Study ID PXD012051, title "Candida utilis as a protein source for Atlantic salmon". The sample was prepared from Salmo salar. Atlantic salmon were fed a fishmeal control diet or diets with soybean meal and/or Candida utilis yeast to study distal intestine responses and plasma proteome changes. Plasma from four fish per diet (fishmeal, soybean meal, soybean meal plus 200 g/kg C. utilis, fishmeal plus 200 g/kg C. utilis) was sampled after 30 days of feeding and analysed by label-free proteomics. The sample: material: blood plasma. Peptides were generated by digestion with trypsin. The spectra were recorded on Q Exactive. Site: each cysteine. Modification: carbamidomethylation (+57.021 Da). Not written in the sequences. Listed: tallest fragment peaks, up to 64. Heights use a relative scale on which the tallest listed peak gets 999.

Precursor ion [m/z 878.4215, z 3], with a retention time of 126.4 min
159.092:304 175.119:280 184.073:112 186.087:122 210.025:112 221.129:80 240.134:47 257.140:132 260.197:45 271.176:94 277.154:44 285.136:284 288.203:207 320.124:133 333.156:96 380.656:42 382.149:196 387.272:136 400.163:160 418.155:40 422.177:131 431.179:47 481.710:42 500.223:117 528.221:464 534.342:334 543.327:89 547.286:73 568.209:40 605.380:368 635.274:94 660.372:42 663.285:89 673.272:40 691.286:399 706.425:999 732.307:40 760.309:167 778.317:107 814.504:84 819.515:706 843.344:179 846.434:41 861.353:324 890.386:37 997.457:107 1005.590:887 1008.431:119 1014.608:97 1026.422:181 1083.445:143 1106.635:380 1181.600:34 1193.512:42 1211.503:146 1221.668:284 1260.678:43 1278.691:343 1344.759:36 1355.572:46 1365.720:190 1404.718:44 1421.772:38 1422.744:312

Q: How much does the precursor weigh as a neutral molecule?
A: A neutral mass of 2632.243 Da follows from (m/z − 1.00728) × 3.

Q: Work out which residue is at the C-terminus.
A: Residue: arginine (R).

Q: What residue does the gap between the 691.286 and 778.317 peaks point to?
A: Gap of 87.031 observed, consistent with residue mass 87.032 for serine (S).

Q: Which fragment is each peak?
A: 175.119 y1 +R | 288.203 y2 +L | 387.272 y3 +V | 534.342 y4 +F | 605.380 y5 +A | 706.425 y6 +T | 819.515 y7 +L | 1005.590 y8 +W | 1106.635 y9 +T | 1221.668 y10 +N(deam) | 1278.691 y11 +G | 1365.720 y12 +S | 1422.744 y13 +G | 285.136 b2 +HF | 400.163 b3 +D | 528.221 b5 +GA | 691.286 b6 +Y | 778.317 b7 +S | 1026.422 b9 +TF | 1083.445 b10 +G | 1211.503 b11 +Q | 1355.572 b13 +GS | 271.176 y2-NH3 | 1260.678 y11-H2O | 1404.718 y13-H2O | 382.149 b3-H2O | 673.272 b6-H2O | 760.309 b7-H2O | 380.656 b7-H2O^2 | 861.353 b8-H2O | 431.179 b8-H2O^2 | 1008.431 b9-H2O | 1193.512 b11-H2O | 257.140 a2 | 500.223 a5 | 186.087 int GQ | 320.124 int FDG | 333.156 int FGQ | 159.092 immonium W

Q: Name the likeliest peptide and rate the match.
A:
1) HFDGAYSTFGQGSGN(deam)TWLTAFVLR (prob. 99%)

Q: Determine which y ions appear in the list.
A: y1, y2, y3, y4, y5, y6, y7, y8, y9, y10, y11, y12 and y13.